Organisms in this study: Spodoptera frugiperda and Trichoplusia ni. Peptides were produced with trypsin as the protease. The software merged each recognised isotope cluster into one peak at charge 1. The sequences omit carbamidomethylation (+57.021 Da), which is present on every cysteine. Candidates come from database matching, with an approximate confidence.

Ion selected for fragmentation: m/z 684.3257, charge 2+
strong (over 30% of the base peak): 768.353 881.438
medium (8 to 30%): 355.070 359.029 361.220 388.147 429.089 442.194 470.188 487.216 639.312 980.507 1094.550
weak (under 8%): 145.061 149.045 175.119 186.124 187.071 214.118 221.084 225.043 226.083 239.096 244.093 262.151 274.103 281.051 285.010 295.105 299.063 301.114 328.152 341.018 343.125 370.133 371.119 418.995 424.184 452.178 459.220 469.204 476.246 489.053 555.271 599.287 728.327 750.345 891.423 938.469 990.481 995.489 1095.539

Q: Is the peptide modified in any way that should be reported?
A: No.

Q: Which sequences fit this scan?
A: {"SGENVIEYDVSR": "99%"}

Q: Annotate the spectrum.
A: {"881.438": "y7", "768.353": "y6", "639.312": "y5", "980.507": "y8", "487.216": "b5", "388.147": "b4", "361.220": "y3", "1094.550": "y9", "470.188": "b5-NH3", "244.093": "int. EN", "459.220": "y4-NH3", "274.103": "b3", "476.246": "y4", "226.083": "int. EN-H2O", "371.119": "b4-NH3", "262.151": "y2", "145.061": "b2", "750.345": "y6-H2O", "186.124": "int. NV-CO", "214.118": "int. NV", "175.119": "y1", "469.204": "b5-H2O", "301.114": "int. GEN", "187.071": "int. GE", "370.133": "b4-H2O"}

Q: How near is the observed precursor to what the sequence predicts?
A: A theoretical m/z of 684.3255 puts the error at +0.3 ppm.

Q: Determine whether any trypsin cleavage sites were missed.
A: No missed cleavages.